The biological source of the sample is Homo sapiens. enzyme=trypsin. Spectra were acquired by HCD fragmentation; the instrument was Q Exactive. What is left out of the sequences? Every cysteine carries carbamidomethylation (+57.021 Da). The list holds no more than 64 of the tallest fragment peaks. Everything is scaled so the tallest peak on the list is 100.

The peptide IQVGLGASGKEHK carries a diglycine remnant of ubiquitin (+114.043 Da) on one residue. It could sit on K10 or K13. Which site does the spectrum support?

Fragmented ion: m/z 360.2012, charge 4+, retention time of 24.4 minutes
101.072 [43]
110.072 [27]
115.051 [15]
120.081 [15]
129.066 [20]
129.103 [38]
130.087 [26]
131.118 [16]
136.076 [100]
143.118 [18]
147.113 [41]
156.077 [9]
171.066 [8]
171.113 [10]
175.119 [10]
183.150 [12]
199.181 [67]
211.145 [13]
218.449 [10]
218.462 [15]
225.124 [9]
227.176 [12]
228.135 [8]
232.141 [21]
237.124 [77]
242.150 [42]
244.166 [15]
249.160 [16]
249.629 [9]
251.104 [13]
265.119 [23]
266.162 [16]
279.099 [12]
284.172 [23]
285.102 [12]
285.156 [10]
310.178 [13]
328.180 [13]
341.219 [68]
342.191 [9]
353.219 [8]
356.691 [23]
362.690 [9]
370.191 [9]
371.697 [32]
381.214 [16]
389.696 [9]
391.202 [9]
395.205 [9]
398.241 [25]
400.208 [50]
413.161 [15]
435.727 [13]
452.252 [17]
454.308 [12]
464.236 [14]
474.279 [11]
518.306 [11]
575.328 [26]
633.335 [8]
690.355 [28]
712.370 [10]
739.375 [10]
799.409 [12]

Take y1 at 147.113 and y2 at 284.172: this evidence fits K10 and not K13. The modification sits at K10, so the peptide is IQVGLGASGK[GG]EHK.

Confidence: 99%
Annotated peaks: b3 at 341.219, y6^2 at 400.208, Q immonium at 101.072, b2 at 242.150, y1 at 147.113, y1-H2O at 129.103, H immonium at 110.072, y1-NH3 at 130.087, b4 at 398.241, y2 at 284.172, y5^2 at 356.691, b4-NH3 at 381.214, y2-H2O at 266.162, y8^2 at 464.236, y7^2 at 435.727, y4^2 at 328.180, y6 at 799.409, y5 at 712.370, int. QVG at 285.156, y3-H2O at 395.205, b2-NH3 at 225.124, y6-H2O^2 at 391.202, int. GLG at 228.135